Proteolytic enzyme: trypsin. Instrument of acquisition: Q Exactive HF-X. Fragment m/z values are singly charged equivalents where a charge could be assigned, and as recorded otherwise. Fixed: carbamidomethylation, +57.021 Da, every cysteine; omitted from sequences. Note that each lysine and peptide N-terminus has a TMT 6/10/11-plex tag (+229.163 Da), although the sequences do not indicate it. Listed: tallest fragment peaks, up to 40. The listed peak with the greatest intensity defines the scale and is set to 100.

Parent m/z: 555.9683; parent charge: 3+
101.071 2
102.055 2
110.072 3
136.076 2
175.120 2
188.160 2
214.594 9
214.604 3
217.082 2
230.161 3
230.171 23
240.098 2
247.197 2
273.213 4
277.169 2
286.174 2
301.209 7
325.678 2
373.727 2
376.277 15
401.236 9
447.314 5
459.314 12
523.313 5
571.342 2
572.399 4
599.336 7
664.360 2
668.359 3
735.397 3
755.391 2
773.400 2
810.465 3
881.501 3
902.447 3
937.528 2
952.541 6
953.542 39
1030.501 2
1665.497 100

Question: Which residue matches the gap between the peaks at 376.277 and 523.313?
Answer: Measured gap 147.036 versus residue mass 147.035: a match to methionine (M) with oxidation.

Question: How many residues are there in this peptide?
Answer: Number of residues: 12.

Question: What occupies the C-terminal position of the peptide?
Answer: That is lysine (K).

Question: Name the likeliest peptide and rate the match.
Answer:
- GGGPTSSEQIM[Oxidation]K (firm)

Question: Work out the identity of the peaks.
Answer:
230.17 cleaved tag
376.28 y1+
459.31 y2-CH4SO+
401.24 b3+
599.34 b5+
523.31 y2+
572.40 y3-CH4SO+
668.36 b6-H2O+
902.45 b8+
773.40 b7+
102.06 immonium E
755.39 b7-H2O+
571.34 a5+
101.07 immonium Q
1030.50 b9+

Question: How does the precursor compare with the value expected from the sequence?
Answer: Theoretical m/z 555.9676; mass error +1.3 ppm.

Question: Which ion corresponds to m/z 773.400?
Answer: m/z 773.400 is b7+: the first 7 residues (GGGPTSS), charge 1+.

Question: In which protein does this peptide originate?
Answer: Apoptosis regulator BAX (BAX, Q07812), residues 10 to 21.

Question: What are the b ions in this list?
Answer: b3, b5, b7, b8 and b9.